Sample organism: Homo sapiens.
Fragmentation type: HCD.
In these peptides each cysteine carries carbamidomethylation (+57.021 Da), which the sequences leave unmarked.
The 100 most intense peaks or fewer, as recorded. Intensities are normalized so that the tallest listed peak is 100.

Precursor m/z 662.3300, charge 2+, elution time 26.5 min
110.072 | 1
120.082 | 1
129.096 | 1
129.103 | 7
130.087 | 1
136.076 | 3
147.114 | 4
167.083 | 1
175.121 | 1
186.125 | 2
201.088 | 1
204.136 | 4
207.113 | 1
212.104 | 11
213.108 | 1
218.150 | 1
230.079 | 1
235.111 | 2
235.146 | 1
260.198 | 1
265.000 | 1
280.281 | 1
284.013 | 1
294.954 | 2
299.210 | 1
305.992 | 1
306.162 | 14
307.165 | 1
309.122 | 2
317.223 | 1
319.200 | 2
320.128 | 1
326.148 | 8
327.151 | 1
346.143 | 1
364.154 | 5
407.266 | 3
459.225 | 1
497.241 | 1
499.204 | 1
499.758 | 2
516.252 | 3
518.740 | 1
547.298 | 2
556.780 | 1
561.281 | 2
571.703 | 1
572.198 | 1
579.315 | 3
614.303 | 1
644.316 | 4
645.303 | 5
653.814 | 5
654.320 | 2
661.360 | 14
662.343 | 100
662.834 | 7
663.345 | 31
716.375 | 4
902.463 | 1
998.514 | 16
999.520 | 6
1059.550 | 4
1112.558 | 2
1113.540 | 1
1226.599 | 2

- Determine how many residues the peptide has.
  12 residues.

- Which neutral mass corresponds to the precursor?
  The m/z less the proton mass (1.00728), all multiplied by 2, is 1322.645 Da.

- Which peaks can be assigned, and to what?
  147.114 [y1 +K], 260.198 [y2 +L], 407.266 [y3 +F], 579.315 [y5 +GD], 716.375 [y6 +H], 998.514 [y9 +PNA], 499.758 [y9²⁺], 1112.558 [y10 +N], 556.780 [y10²⁺], 1226.599 [y11 +N], 212.104 [b2 +PN], 326.148 [b3 +N], 129.103 [y1-H2O], 130.087 [y1-NH3], 309.122 [b3-NH3], 653.814 [precursor-NH3²⁺], 320.128 [int. GDF], 110.072 [immonium H], 120.082 [immonium F], 213.108 [b2 M+1], 327.151 [b3 M+1], 654.320 [precursor-NH3²⁺ M+1], 999.520 [y9 M+1]

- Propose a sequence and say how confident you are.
  PNNPNAHGDFLK
Certainty: confident

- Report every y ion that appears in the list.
  y1, y2, y3, y5, y6, y9, y10 and y11.

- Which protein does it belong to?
  DnaJ homolog subfamily C member 10 (DNAJC10, Q8IXB1), residues 68 to 79.

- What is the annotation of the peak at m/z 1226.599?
  At m/z 1226.599 the ion is y11, which denotes the last 11 residues (NNPNAHGDFLK), charge 1+.

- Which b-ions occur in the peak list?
  b2 and b3.